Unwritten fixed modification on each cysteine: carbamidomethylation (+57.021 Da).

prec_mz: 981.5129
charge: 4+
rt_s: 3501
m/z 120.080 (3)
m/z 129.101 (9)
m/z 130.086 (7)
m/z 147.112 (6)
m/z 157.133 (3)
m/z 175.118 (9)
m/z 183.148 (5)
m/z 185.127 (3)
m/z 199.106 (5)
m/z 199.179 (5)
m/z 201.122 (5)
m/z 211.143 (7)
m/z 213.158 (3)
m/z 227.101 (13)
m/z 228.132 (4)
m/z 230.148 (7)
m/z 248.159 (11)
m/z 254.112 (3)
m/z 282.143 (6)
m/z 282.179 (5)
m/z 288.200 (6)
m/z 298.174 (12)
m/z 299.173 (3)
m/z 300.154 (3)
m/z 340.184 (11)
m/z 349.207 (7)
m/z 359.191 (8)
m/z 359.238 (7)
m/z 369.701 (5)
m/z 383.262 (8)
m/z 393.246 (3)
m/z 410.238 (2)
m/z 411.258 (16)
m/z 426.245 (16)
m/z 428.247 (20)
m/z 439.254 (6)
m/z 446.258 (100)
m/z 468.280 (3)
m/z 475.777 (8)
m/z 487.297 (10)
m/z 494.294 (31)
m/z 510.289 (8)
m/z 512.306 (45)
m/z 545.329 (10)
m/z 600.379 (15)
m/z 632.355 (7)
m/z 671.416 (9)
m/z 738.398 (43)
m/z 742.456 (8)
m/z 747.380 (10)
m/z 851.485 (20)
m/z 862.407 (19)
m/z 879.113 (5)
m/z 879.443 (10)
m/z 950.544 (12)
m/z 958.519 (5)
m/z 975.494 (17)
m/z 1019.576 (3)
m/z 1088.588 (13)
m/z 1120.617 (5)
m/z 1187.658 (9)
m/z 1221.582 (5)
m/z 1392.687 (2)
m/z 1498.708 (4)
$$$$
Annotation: 446.26 (y4) | 428.25 (y4-H2O) | 862.41 (y8) | 975.49 (y9) | 1088.59 (y10) | 298.17 (internal VPT) | 248.16 (y2) | 340.18 (internal PEI) | 747.38 (y7) | 545.33 (y5) | 1187.66 (y11) | 129.10 (y1-H2O) | 383.26 (internal AVVL) | 359.19 (internal GSLT) | 632.36 (y6) | 230.15 (y2-H2O) | 349.21 (y3) | 130.09 (y1-NH3) | 147.11 (y1) | 439.25 (internal PEIV) | 282.14 (b3-H2O) | 300.15 (b3) | 185.13 (a2)
Call: (+42.01)-LGSLTPEIVSTPSSPEEEDKSILNAVVLIDDSVPTTK (90%)
Backbone bonds with an ion: 12 of 36 | Source protein: UBX domain-containing protein 2B (UBXN2B, Q14CS0) | Protein positions: 222-258 | Species: Homo sapiens | Measured neutral mass: 3922.022 Da | Residues whose order the peaks leave open: L1-S3, L4-V26

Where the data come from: Sampled organism(s): Homo sapiens. Digestion enzyme: trypsin. Spectra were acquired by HCD fragmentation.